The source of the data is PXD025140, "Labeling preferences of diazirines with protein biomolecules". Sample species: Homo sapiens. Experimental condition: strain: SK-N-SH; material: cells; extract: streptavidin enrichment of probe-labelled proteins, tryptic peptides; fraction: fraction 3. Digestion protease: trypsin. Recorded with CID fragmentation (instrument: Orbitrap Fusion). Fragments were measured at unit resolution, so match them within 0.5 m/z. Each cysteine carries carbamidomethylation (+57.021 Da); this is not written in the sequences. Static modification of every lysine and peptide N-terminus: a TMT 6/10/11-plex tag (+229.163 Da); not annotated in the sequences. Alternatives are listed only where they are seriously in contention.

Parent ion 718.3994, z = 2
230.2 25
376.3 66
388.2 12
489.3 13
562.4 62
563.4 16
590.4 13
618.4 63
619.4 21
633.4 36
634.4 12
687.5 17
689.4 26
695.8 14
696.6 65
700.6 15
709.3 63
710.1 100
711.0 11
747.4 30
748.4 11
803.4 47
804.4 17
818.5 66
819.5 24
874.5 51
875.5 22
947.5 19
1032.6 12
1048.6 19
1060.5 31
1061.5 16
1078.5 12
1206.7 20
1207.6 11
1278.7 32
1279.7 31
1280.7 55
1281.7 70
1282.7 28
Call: GTTEANAWK
Certainty: almost certain, 99%
Close rivals: none
Mods: only the fixed ones
Intensity explained: 60%
Bonds covered: 7 of 8
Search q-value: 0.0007
Protein: Streptavidin (P22629)
Residues: 137-145
Neutral mass: 1434.784 Da
Specificity: one end was not made by the enzyme
Stretches of unproven order: G1-T2
Matched peaks:
230.2 25 ?
376.3 66 y1
388.2 12 b2
489.3 13 b3
562.4 62 y2
563.4 16 y2 13C
590.4 13 a4
618.4 63 b4
619.4 21 b4 13C
633.4 36 y3
634.4 12 y3 13C
687.5 17 ?
689.4 26 b5
695.8 14 ?
696.6 65 ?
700.6 15 ?
709.3 63 prec-18(2+)
710.1 100 ?
711.0 11 ?
747.4 30 y4
748.4 11 y4 13C
803.4 47 b6
804.4 17 b6 13C
818.5 66 y5
819.5 24 y5 13C
874.5 51 b7
875.5 22 b7 13C
947.5 19 y6
1032.6 12 a8
1048.6 19 y7
1060.5 31 b8
1061.5 16 b8 13C
1078.5 12 ?
1206.7 20 ?
1207.6 11 ?
1278.7 32 ?
1279.7 31 ?
1280.7 55 ?
1281.7 70 ?
1282.7 28 ?